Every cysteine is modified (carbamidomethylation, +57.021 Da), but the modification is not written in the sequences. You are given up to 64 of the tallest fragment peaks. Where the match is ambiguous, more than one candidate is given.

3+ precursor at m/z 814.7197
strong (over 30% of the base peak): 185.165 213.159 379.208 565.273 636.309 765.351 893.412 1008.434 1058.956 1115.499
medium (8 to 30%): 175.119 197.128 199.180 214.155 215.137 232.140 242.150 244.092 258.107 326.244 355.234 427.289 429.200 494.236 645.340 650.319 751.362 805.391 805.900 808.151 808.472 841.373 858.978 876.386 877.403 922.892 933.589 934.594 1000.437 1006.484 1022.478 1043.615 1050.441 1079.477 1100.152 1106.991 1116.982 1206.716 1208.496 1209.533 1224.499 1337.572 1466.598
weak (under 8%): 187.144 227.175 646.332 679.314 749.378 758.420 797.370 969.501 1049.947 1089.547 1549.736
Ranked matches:
#1 VLLTGNYSKEEEADQEAADFGR (confident, 99%)
Molecular formula: C104H160N28O40
Theoretical neutral mass: 2441.1347 Da
Mass error: +1.1 ppm
Intensity explained: 68%
Bonds covered: 16 of 21
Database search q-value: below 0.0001
Source protein: Guanine nucleotide-binding protein-like 1 (A0A7M7H954)
Protein's organism: Nasonia vitripennis
Observed mass: 2441.137 Da
Peak assignments: 175.119: y1; 185.165: a2; 187.144: internal LT-CO; 197.128: internal LT-H2O; 199.180: internal LL-CO; 213.159: b2; 215.137: internal LT; 227.175: internal LL; 232.140: y2; 244.092: internal DQ; 258.107: internal QE; 326.244: b3; 379.208: y3; 427.289: b4; 494.236: y4; 565.273: y5; 636.309: y6; 765.351: y7; 841.373: y15++; 876.386: y8-NH3; 893.412: y8; 922.892: y16++; 1008.434: y9; 1049.947: y19-H2O++; 1050.441: y19-NH3++; 1058.956: y19++; 1079.477: y10; 1106.991: y20-NH3++; 1115.499: y20++; 1466.598: y13; 1549.736: b14

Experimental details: Taxon: Nasonia vitripennis. Digestion was done with trypsin. The peptides were measured on Q Exactive HF.